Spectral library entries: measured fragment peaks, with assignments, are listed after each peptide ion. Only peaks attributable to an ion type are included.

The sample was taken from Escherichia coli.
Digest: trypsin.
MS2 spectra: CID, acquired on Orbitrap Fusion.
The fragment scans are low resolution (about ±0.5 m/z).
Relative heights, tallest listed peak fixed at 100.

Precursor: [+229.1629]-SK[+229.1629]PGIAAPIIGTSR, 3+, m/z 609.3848
323.89 17% = y_6^2
414.64 18% = b_4^2
471.25 22% = b_5^2
506.70 55% = b_6^2
528.45 17% = y_11^2
533.19 17% = y_5
542.35 100% = b_7^2
577.32 47% = y_12^2
591.14 20% = b_8^2
603.40 52% = precursor-18^3
646.33 36% = y_6
647.30 77% = b_9^2
703.83 25% = b_10^2
732.46 25% = b_11^2
743.38 72% = y_7
744.43 24% = y_7 isotope
814.37 19% = y_8
885.39 24% = y_9
1152.58 30% = y_12
Chance of being right: 99%

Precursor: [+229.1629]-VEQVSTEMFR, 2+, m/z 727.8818
329.21 26% = b_1
453.27 65% = y_3
458.18 36% = b_2
586.25 44% = b_3
685.34 51% = b_4
719.02 92% = precursor-18^2
770.32 45% = y_6
772.39 25% = b_5
869.46 35% = y_7
873.43 20% = b_6
984.48 18% = b_7-18
997.40 78% = y_8
1002.53 100% = b_7
1126.46 98% = y_9
1133.55 56% = b_8
1280.55 33% = b_9
Chance of being right: 99%

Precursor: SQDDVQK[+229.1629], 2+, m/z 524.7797
216.01 14% = b_2
331.05 6% = b_3
376.19 60% = y_1
377.14 5% = y_1 isotope
417.15 3% = y_5^2
428.08 9% = b_4-18
446.20 15% = b_4
486.15 3% = y_2-18
504.26 100% = y_2
505.26 26% = y_2 isotope
515.69 32% = precursor-18^2
545.13 34% = b_5
603.29 17% = y_3
655.21 8% = b_6-18
673.33 27% = b_6
718.40 13% = y_4
833.35 48% = y_5
Chance of being right: 98%